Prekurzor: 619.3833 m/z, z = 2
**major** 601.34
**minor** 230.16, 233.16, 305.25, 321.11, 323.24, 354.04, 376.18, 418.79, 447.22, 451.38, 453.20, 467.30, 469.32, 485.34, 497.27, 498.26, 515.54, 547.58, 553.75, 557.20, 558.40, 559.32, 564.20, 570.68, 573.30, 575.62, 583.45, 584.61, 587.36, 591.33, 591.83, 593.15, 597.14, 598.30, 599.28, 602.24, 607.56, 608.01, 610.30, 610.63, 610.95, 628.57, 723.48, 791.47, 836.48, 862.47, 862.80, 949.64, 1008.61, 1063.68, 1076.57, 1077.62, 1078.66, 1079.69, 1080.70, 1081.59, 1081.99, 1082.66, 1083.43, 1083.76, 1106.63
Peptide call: (tmtpro)-AAYLLLNR
Est. probability: 90%
Calculated mass: 1236.7515 Da
Intensity explained: 8%
Bonds covered: 5 of 7
Order taken from the database: A2-L4
Fragment annotation: 376.18: b1; 723.48: b4; 836.48: b5; 949.64: b6; 1063.68: b7; 497.27: y4-H2O; 498.26: y4-H2O iso1

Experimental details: Source organism: Streptomyces formicae. Experimental condition: material: whole-cell biomass; medium: SFM agar; time: 5 days growth. The proteins were cleaved with trypsin. Fragmentation by CID; spectra measured on Orbitrap Eclipse. Fragment m/z values are accurate only to about 0.5.